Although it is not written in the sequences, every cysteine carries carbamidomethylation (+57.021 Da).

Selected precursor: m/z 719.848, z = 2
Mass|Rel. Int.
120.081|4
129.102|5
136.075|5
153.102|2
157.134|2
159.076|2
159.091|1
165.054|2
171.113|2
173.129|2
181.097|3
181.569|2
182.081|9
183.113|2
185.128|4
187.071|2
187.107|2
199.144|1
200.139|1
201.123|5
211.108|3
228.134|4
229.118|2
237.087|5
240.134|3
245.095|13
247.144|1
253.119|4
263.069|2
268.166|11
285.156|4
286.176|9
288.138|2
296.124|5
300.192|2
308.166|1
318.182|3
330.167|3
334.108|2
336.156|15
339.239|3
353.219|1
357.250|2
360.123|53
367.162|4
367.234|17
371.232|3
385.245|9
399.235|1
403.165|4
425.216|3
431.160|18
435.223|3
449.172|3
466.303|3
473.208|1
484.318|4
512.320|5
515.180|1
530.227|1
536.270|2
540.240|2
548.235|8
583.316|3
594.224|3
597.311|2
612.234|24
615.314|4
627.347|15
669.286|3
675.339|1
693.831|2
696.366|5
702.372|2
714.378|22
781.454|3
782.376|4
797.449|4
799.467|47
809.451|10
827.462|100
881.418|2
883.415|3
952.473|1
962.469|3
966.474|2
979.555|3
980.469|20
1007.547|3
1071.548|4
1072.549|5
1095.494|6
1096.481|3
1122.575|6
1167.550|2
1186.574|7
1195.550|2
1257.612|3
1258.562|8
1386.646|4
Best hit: RELLDSLPM(+15.99)DAY 99%
Modifications: oxidation on M9
Formula: C62H99N15O22S
Calculated monoisotopic mass: 1437.6810 Da
Share of listed intensity explained: 56%
Bond coverage: 9 of 11
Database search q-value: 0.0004
Organism: Homo sapiens
Neutral mass: 1437.681 Da
Peaks accounted for: 827.462 b7, 360.123 int(PM(+15.99)D), 799.467 a7, 612.234 y5, 714.378 b6, 431.160 int(PM(+15.99)DA), 627.347 b5, 809.451 b7-H2O, 182.081 y1, 548.235 y5-CH4SO, 1186.574 b10, 1122.575 b10-CH4SO, 696.366 b6-H2O, 136.075 Y immonium, 512.320 b4, 1072.549 b9 isotope, 1071.548 b9, 253.119 y2, 594.224 y5-H2O, 1007.547 b9-CH4SO, 1257.612 b11, 334.108 int(M(+15.99)DA), 399.235 b3, 473.208 int(LPM(+15.99)D), 515.180 y4

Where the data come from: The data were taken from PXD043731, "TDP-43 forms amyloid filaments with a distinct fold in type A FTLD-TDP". Taxonomy: Homo sapiens. Cleaved with chymotrypsin. Spectra were recorded on Orbitrap Eclipse using HCD fragmentation.